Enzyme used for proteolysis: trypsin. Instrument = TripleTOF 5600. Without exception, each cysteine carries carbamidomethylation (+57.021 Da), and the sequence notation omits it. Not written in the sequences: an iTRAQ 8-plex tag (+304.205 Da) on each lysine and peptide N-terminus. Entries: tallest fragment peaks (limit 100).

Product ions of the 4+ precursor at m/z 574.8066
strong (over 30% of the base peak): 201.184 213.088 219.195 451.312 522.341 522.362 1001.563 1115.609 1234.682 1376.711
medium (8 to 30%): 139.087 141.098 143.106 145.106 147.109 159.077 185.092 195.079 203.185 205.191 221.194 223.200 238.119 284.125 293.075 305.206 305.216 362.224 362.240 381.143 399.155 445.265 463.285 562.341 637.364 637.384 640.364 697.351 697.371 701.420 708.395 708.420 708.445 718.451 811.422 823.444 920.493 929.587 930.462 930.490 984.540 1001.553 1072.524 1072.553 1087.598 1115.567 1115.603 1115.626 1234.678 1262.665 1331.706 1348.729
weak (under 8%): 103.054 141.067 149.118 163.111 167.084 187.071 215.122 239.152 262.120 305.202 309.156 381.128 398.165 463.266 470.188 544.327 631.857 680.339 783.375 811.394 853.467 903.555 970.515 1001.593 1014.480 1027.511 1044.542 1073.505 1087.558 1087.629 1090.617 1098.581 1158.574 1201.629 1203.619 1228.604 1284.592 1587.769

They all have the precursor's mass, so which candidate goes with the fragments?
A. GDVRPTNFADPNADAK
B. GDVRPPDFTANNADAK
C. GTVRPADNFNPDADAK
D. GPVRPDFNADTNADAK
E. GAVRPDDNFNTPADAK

Selected: C, GTVRPADNFNPDADAK. Compare the matched b and y ions: 6 for A, 5 for B, 14 for C, 5 for D and 5 for E.

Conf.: 99%
Ions assigned: 284.125 int(PAD) | 362.240 b(1) | 398.165 int(PADN) | 445.265 b(2)-H2O | 451.312 y(1) | 463.285 b(2) | 470.188 int(PDADA) | 522.362 y(2) | 562.341 b(3) | 637.384 y(3) | 680.339 b(10)-NH3^2 | 701.420 b(4)-NH3 | 708.420 y(4) | 718.451 b(4) | 823.444 y(5) | 920.493 y(6) | 984.540 b(7)-NH3 | 1001.563 b(7) | 1098.581 b(8)-NH3 | 1115.609 b(8) | 1234.682 a(9) | 1262.665 b(9) | 1348.729 a(10) | 1376.711 b(10)